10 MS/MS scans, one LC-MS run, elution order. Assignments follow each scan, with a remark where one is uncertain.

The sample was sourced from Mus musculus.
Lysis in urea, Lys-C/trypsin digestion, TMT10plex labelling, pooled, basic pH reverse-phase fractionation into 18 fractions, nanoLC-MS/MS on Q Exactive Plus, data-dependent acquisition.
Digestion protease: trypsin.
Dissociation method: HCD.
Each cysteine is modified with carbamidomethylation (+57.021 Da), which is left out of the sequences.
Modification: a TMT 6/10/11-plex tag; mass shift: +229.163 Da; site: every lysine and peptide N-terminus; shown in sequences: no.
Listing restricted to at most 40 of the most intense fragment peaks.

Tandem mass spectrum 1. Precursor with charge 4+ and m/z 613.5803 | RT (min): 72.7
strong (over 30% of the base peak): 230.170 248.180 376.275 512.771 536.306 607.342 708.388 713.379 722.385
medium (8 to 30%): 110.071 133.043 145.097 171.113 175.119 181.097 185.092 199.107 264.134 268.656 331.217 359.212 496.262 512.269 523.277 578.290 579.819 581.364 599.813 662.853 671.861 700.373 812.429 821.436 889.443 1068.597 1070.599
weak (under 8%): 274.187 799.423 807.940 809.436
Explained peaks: 133.04 imm(C(cam)); 171.11 internal TP-CO; 181.10 internal TP-H2O; 185.09 internal PS; 199.11 internal TP; 230.17 intact tag; 268.66 y2^2; 331.22 a1; 359.21 b1; 376.28 y1; 523.28 b7^2; 536.31 y2; 579.82 b8^2; 607.34 y3; 662.85 b10-H2O^2; 671.86 b10^2; 708.39 y4; 713.38 b11-H2O^2; 722.39 b11^2; 809.44 y5; 812.43 b13-H2O^2; 821.44 b13^2; 889.44 b6
First choice: ETQSVDRLPSTPTTTACK with an M+1 precursor
Probability correct: 0.99
Other possibilities: none
Share of listed intensity explained: 69%
Residues whose order the peaks leave open: T2-D6, P9-S10, P12-T13

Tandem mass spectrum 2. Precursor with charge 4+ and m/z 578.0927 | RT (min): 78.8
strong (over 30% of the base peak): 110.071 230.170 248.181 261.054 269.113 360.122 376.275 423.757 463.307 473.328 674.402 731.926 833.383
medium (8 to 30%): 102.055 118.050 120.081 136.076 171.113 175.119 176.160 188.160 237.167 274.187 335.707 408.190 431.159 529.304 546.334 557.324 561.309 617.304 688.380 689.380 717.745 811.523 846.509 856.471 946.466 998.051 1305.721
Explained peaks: 110.07 imm(H); 120.08 imm(F); 230.17 intact tag; 237.17 y2^2; 376.28 y1; 423.76 b4^2; 473.33 y2; 529.30 b6^2; 731.93 y11^2; 811.52 y6; 846.51 b4
First choice: SGKDPNHFRPAGLPK with an M+1 precursor
Probability correct: 0.90
Other possibilities: none
Share of listed intensity explained: 37%
Residues whose order the peaks leave open: S1-D4, P5-N6, H7-R9, P10-L13

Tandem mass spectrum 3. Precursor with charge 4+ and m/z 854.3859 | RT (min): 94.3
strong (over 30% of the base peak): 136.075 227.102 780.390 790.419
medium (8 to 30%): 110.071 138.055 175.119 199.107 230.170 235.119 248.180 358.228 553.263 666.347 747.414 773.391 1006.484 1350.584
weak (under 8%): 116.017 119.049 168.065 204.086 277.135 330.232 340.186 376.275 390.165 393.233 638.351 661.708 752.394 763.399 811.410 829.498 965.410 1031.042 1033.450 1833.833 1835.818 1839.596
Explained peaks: 110.07 imm(H); 136.08 imm(Y); 230.17 intact tag; 340.19 internal PEL; 390.17 internal PEY; 393.23 b1; 553.26 b2; 638.35 a3; 666.35 b3; 752.39 a4; 780.39 b4; 965.41 y8; 1006.48 b6
First choice: YCLNPEYPELSEPTHNHHPHNYYNSA with an M+2 precursor
Probability correct: 0.45
Other possibilities: YCLNPEYPELSEPTHN(deam)HHPHNYYNSA with an M+1 precursor - 0.15
A deamidated peptide is hard to tell from a heavier isotope of the unmodified one.

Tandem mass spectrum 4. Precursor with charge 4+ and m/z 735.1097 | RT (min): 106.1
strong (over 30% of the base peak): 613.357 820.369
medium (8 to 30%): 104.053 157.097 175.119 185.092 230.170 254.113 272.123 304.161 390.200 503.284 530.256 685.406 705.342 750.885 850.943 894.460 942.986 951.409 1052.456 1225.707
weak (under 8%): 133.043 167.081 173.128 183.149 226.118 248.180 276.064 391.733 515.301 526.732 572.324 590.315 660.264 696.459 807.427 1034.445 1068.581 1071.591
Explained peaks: 104.05 imm(M); 133.04 imm(C(cam)); 157.10 internal PS-CO; 167.08 internal PS-H2O; 175.12 y1; 185.09 internal PS; 226.12 internal PQ; 230.17 intact tag; 254.11 internal PSS-H2O; 272.12 internal PSS; 276.06 internal CD; 304.16 y2; 390.20 b1; 503.28 b2; 530.26 y4; 590.32 b3; 613.36 y8^2; 660.26 internal PSSLCD; 696.46 internal PQLK; 705.34 b4; 750.89 y10^2; 807.43 y11^2; 820.37 b5; 850.94 y12^2; 894.46 y13^2; 942.99 y14^2; 951.41 b6; 1034.45 b7-H2O; 1052.46 b7; 1225.71 y8
First choice: CLSDDMTPSSLCDPQLKPEER with an M+1 precursor
Probability correct: 0.99
Other possibilities: none
Share of listed intensity explained: 89%
Residues whose order the peaks leave open: C12-D13, P14-K17, P18-E19

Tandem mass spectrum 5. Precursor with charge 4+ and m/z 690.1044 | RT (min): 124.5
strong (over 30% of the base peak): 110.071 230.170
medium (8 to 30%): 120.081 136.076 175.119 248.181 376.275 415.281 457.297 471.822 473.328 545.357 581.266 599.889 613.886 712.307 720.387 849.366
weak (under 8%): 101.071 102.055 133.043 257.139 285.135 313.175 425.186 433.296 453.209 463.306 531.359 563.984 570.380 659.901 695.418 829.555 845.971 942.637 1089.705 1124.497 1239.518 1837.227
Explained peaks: 101.07 imm(Q); 102.06 imm(E); 110.07 imm(H); 120.08 imm(F); 136.08 imm(Y); 175.12 y1; 230.17 intact tag; 257.14 internal FH-CO; 285.14 internal FH; 415.28 b3^2; 425.19 y6^2; 453.21 y3; 463.31 b4-NH3^2; 471.82 b4^2; 545.36 b5^2; 563.98 b10^3; 581.27 y4; 613.89 b6^2; 695.42 b7^2; 712.31 y5; 829.56 b3; 849.37 y6; 942.64 b4; 1089.71 b5; 1124.50 y9; 1239.52 y10
First choice: KIELFHYQDGAFHMQYDR with an M+1 precursor
Probability correct: 0.90
Other possibilities: KIELFHYQ(deam)DGAFHMQYDR - 0.05
A deamidated peptide is hard to tell from a heavier isotope of the unmodified one.
Share of listed intensity explained: 77%
Residues whose order the peaks leave open: K1-E3, A11-F12, Y16-D17

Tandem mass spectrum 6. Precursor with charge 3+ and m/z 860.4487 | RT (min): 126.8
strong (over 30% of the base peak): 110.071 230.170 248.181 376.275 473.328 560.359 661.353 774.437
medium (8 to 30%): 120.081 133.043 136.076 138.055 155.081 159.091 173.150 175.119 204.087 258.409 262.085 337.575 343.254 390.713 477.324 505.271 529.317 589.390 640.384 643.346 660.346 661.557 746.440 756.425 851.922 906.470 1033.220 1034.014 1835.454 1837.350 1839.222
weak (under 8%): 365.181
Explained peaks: 133.04 imm(C(cam)); 159.09 imm(W); 230.17 intact tag; 262.09 internal TC; 376.28 y1; 473.33 y2; 560.36 y3; 643.35 b4-H2O; 661.35 b4; 746.44 y4; 756.43 b5-H2O; 774.44 b5; 906.47 y5
First choice: VCATLPPSTGVTCVCWSPK with an M+1 precursor
Probability correct: 0.90
Other possibilities: none
Share of listed intensity explained: 59%
Residues whose order the peaks leave open: V1-T4, P6-V14

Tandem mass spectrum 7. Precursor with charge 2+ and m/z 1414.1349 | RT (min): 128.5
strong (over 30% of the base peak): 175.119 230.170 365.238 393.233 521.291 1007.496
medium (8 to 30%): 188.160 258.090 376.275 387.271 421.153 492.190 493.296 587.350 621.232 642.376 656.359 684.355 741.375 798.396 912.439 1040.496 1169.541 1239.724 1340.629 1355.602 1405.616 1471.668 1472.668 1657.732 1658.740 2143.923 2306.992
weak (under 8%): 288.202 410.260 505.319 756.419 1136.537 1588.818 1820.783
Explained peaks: 175.12 y1; 230.17 intact tag; 258.09 internal PC; 288.20 y2; 365.24 a1; 387.27 y3; 393.23 b1; 421.15 internal PCY; 492.19 internal PCYA; 493.30 a2; 521.29 b2; 587.35 y5; 621.23 internal PCYAE; 656.36 a3; 684.36 b3; 741.38 b4; 798.40 b5; 912.44 b6; 1007.50 y8; 1040.50 b7; 1136.54 y9; 1169.54 b8; 1340.63 y11; 1355.60 b10; 1471.67 y12; 1472.67 y12 iso1; 1657.73 y14; 1658.74 y14 iso1
First choice: YQYGGNQEGEMGFEPCYAEVLR with an M+1 precursor
Probability correct: 0.99
Other possibilities: none
Share of listed intensity explained: 84%
Residues whose order the peaks leave open: G9-E10, G12-F13, P15-Y17, A18-E19

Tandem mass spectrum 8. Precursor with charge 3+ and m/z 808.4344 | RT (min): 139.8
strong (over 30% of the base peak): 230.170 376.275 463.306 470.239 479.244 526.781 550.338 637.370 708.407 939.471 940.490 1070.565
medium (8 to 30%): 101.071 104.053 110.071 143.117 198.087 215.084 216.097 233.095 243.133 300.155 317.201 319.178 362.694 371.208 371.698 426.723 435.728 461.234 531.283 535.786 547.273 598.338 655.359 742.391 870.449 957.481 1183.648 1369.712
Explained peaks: 101.07 imm(Q); 104.05 imm(M); 198.09 internal SQ-H2O; 215.08 internal MT-H2O; 216.10 internal SQ; 230.17 intact tag; 233.10 internal MT; 243.13 internal LE; 300.16 internal LEG; 317.20 b1; 376.28 y1; 463.31 y2; 550.34 y3; 598.34 b4; 637.37 y4; 655.36 b5; 708.41 y5; 742.39 b6; 870.45 b7; 939.47 b8-H2O; 940.49 y7; 957.48 b8; 1070.57 b9; 1183.65 b10; 1369.71 b12
First choice: SPPSGSQSLLEGIMTASSSK with an M+1 precursor
Probability correct: 0.90
Other possibilities: none
Share of listed intensity explained: 67%
Residues whose order the peaks leave open: P2-S4, E11-G12, M14-T15

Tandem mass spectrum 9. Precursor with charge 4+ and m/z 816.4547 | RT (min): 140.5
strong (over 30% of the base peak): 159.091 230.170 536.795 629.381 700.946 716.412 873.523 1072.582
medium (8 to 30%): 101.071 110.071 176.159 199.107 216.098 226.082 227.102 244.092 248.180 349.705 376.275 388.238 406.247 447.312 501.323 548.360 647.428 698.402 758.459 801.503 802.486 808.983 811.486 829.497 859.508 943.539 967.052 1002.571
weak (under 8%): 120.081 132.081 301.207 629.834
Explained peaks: 101.07 imm(Q); 230.17 intact tag; 301.21 b1; 376.28 y1; 388.24 b2; 536.80 y8^2; 629.38 y4-H2O; 943.54 y7
First choice: ASAVLCQIVASIQPPQTPPEAPQSSPK with an M+3 precursor
Probability correct: 0.30
Other possibilities: CRKCEHNLSKPEFNPTSIK with an M+1 precursor - 0.15
Another sequence also explains some of the peaks.

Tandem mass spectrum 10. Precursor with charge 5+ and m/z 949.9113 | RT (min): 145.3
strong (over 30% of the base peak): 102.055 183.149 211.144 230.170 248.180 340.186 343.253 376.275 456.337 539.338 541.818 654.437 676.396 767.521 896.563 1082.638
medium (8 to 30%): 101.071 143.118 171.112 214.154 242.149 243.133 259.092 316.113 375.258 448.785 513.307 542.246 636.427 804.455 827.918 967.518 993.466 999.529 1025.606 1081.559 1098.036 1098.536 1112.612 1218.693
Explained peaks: 101.07 imm(Q); 102.06 imm(E); 230.17 intact tag; 343.25 b1; 376.28 y1; 676.40 b4; 967.52 b7; 1081.56 b8
First choice: IADFGFSNEFTVGSKLDTFCGSPPYAAPELFQGKK with an M+3 precursor
Probability correct: 0.60
Other possibilities: none